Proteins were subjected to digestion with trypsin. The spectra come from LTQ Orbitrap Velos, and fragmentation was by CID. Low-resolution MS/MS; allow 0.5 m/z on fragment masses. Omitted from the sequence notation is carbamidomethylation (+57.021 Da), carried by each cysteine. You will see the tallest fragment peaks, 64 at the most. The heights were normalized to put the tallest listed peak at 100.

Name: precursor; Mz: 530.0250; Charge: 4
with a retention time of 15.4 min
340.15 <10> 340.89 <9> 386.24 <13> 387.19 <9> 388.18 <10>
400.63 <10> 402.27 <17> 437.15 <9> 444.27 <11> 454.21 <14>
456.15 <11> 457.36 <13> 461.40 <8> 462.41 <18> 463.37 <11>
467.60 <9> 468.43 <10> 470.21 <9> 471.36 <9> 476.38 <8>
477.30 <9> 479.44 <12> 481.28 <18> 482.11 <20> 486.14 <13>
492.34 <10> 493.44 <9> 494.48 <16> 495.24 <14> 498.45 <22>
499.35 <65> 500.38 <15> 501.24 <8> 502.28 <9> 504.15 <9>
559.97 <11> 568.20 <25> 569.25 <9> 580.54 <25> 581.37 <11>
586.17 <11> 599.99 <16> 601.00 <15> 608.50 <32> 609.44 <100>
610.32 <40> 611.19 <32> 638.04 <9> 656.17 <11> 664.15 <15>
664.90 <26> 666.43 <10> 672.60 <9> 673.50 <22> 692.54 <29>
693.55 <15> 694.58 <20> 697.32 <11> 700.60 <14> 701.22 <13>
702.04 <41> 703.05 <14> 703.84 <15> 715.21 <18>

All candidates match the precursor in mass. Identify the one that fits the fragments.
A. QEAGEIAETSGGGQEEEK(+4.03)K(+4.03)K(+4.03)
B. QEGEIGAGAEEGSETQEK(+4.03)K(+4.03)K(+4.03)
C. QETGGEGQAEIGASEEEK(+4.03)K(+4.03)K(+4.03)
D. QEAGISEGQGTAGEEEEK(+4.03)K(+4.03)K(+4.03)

Answer D: QEAGISEGQGTAGEEEEK(+4.03)K(+4.03)K(+4.03). The number of matched b and y ions is 5 for A, 7 for B, 7 for C and 13 for D.

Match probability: 99%
Fragment annotation: 386.24 (b4), 479.44 (b10^2), 499.35 (b5), 500.38 (b5 M+1), 609.44 (y11^2), 673.50 (y5 or y12^2), 702.04 (y13^2)